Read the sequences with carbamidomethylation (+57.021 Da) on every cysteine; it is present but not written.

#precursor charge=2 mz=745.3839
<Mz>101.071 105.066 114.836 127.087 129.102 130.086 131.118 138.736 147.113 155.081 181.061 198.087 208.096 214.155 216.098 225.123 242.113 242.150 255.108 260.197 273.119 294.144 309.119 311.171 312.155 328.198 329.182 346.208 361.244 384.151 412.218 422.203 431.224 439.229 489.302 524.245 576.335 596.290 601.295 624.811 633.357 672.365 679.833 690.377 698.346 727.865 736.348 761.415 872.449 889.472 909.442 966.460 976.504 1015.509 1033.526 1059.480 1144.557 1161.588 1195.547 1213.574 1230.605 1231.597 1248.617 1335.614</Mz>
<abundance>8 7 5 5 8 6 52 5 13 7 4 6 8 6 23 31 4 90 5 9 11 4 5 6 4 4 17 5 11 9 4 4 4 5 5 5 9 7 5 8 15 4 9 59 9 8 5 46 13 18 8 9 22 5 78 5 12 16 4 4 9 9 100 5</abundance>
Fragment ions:
mz,ion
147.113,y1
260.197,y2
361.244,y3
489.302,y4
576.335,y5
633.357,y6
690.377,y7
761.415,y8
889.472,y9
976.504,y10
1033.526,y11
1161.588,y12
1248.617,y13
624.811,y13++
242.150,b2
329.182,b3
601.295,b6
129.102,y1-H2O
130.086,y1-NH3
672.365,y7-H2O
872.449,y9-NH3
1015.509,y11-H2O
1144.557,y12-NH3
1230.605,y13-H2O
1231.597,y13-NH3
679.833,y14-H2O++
225.123,b2-NH3
311.171,b3-H2O
312.155,b3-NH3
439.229,b4-H2O
214.155,a2
198.087,int(QS-H2O)
216.098,int(QS)
255.108,int(SQG-H2O)
273.119,int(SQG)
101.071,immonium Q
Leading candidate: LQSQGSQAGGSQTLK, firm
Chemical formula: C60H104N20O24 | Precursor mass error: +0.0 ppm | Share of listed intensity explained: 77% | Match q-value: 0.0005 | Protein's organism: Homo sapiens | Neutral mass: 1488.753 Da | Stretches of unproven order: L1-Q2

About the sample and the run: The sample was prepared from Homo sapiens. Experimental condition: material: brain; extract: sarkosyl-insoluble fraction; clinical group: Parkinson's disease; method: label-free LC-MS/MS, Q Exactive Plus. enzyme=trypsin. How were the ions fragmented? By HCD.